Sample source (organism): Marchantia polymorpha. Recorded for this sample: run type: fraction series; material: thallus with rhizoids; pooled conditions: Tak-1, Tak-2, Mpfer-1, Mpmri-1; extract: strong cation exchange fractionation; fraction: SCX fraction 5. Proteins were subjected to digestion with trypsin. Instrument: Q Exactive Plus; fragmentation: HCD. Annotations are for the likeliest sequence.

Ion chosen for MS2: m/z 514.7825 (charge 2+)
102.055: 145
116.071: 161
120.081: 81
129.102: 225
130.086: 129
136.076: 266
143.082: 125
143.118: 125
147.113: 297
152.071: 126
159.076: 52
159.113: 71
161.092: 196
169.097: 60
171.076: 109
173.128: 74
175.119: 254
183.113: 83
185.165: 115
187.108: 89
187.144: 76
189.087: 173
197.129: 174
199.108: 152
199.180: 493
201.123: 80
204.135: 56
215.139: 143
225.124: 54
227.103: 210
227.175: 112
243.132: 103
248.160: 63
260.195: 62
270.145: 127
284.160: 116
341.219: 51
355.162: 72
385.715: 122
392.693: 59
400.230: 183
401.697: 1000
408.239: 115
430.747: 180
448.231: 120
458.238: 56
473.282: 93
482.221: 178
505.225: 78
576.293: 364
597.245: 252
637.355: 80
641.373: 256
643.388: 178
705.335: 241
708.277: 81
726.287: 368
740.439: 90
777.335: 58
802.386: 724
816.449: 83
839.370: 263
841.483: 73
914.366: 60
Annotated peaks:
102.055: Imm-E
175.119: y1
199.180: a2
227.175: b2
355.162: int PEQ
392.693: y7-H2O(2+)
401.697: y7(2+)
448.231: y4
458.238: y8(2+)
576.293: y5
705.335: y6
802.386: y7
Top hit: LLPEQAAMR
Conf.: confident
Monoisotopic mass: 1027.5485 Da
Precursor error: +1.9 ppm
Bond coverage: 6 of 8
Organism: Marchantia polymorpha
Precursor neutral mass: 1027.550 Da
Stretches of unproven order: A6-M8
Probable co-eluting peptide: STLEDFC[Carbamidomethyl]R [z=2] - b2 189.087, y3 482.221, y4 597.245, y5 726.287, y6 839.370